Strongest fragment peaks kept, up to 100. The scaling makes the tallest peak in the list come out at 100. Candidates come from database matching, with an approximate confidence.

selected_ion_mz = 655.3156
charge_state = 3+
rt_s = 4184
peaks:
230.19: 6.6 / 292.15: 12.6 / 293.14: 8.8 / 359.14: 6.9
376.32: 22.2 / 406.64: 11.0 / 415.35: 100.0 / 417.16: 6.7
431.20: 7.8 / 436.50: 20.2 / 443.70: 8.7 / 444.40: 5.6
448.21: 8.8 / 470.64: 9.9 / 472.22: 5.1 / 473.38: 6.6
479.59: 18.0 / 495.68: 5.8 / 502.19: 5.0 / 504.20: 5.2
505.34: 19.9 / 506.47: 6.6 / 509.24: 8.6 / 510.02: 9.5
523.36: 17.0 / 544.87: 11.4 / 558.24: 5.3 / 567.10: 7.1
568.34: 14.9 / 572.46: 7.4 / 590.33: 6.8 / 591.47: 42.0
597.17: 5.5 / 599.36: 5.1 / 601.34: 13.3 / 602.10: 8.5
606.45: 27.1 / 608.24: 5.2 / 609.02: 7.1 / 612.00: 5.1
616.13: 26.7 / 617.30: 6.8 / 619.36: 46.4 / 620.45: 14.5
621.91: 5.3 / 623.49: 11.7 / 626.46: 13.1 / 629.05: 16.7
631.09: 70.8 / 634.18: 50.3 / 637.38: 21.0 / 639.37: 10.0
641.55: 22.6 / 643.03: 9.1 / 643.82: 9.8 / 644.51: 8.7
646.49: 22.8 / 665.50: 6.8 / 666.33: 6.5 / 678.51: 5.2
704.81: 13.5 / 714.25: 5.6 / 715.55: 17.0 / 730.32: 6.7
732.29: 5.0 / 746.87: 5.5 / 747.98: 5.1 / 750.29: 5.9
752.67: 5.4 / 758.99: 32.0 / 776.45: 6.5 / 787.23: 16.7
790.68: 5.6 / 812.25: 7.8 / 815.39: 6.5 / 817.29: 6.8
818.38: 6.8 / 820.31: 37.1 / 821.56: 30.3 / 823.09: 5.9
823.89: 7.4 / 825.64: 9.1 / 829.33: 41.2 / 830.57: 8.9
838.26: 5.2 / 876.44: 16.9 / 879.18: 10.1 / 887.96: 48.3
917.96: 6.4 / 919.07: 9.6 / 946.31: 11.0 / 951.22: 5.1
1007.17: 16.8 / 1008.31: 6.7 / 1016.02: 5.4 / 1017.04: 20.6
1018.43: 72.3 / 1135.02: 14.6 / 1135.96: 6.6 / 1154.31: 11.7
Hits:
- (ac)-M(ox)EESVNQMQPLNEK(tmt) - secure
Elemental formula: C78[13C]4H135N20[15N]O30S2; Monoisotopic mass: 1962.9230 Da; Explained intensity: 35%; Protein match: RNA-binding protein RO60 (RO60, P10155); Protein positions: 1-14; Precursor neutral mass: 1962.925 Da
Assigned peaks: y1 = 376.32 | y5^2+ = 415.35 | b3 = 448.21 | b8^2+ = 504.20 | y2 = 505.34 | y2 M+1 = 506.47 | y7^2+ = 544.87 | b9^2+ = 568.34 | y3-H2O = 601.34 | y8^2+ = 609.02 | b5-H2O = 616.13 | b5-H2O M+1 = 617.30 | y3 = 619.36 | y3 M+1 = 620.45 | b5 = 634.18 | y10^2+ = 715.55 | y11^2+ = 758.99 | y5 = 829.33 | b7 = 876.44 | y13^2+ = 887.96

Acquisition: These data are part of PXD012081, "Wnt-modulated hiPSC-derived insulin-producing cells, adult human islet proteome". The sample was sourced from Homo sapiens. Sample conditions: run type: fraction series; material: hiPSC-derived pancreatic endocrine cells and adult pancreatic islets (mixed in TMT pool); extract: basic pH reversed-phase peptide fraction. Proteins were proteolysed with trypsin. Instrument used: Orbitrap Fusion. Fragmentation used: CID. Fragment masses are of low resolution, good to about 0.5 m/z.